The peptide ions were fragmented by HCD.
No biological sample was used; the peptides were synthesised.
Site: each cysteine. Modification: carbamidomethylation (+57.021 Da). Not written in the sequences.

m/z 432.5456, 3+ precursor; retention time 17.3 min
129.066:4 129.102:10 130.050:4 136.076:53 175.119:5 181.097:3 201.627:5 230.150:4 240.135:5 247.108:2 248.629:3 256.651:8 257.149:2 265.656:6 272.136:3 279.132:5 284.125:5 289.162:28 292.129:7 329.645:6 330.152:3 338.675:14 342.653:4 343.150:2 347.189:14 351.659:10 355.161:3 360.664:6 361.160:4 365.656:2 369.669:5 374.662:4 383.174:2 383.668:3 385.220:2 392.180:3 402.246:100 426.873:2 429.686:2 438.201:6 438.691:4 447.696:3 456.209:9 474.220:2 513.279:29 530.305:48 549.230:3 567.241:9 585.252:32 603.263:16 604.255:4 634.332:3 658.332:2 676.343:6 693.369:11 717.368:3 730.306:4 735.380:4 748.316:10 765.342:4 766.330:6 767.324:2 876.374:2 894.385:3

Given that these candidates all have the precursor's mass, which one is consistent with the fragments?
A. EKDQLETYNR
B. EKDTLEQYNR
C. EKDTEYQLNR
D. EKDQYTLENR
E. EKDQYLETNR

Result: C, EKDTEYQLNR. Matched b and y ions by option: 2 for A, 4 for B, 14 for C, 4 for D and 2 for E.

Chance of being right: 0.99
Explained peaks: 175.119 is y1, 289.162 is y2, 402.246 is y3, 201.627 is y3++, 530.305 is y4, 265.656 is y4++, 693.369 is y5, 347.189 is y5++, 474.220 is b4, 603.263 is b5, 766.330 is b6, 383.668 is b6++, 894.385 is b7, 447.696 is b7++, 272.136 is y2-NH3, 385.220 is y3-NH3, 513.279 is y4-NH3, 676.343 is y5-NH3, 338.675 is y5-NH3++, 240.135 is b2-H2O, 355.161 is b3-H2O, 456.209 is b4-H2O, 585.252 is b5-H2O, 748.316 is b6-H2O, 374.662 is b6-H2O++, 876.374 is b7-H2O, 438.691 is b7-H2O++, 230.150 is a2, 426.873 is parent-NH3+++, 292.129 is internal YQ, 136.076 is Y immonium